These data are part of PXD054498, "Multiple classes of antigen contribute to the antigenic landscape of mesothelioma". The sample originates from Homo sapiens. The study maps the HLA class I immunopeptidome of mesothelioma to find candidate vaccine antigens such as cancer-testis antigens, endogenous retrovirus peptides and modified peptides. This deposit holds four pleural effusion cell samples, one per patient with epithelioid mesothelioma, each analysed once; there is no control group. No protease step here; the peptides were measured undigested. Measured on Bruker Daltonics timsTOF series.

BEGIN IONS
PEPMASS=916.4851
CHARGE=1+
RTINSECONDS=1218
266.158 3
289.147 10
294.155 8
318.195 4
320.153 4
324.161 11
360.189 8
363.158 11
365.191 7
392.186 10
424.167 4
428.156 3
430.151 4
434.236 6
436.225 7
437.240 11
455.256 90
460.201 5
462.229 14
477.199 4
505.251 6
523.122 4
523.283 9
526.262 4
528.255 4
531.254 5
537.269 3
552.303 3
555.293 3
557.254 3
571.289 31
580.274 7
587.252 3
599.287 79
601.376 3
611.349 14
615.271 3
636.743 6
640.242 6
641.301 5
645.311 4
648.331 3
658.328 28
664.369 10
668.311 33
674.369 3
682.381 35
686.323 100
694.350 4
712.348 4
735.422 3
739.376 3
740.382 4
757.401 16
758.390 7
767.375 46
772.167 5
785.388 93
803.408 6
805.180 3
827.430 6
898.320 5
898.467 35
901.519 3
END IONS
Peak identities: y3 +SVL = 318.195, y4 +H = 455.256, y6 +GV = 611.349, y7 +A = 682.381, b4 = 363.158, b5 +V = 462.229, b6 +H = 599.287, b7 +S = 686.323, b8 +V = 785.388, y4-H2O = 437.240, y7-H2O = 664.369, y8-H2O = 735.422, b7-H2O = 668.311, b8-H2O = 767.375, a5 = 434.236, a6 = 571.289, a7 = 658.328, a8 = 757.401, p-H2O = 898.467, internal-GVH = 294.155, internal-VHS = 324.161, internal-AGVH = 365.191
Possible sequences:
1. YAAGVHSVL	confident
PTMs: none
Chemical formula: C42H65N11O12
Precursor mass error: -3.9 ppm
Bond coverage: 7 of 8
Neutral mass: 915.478 Da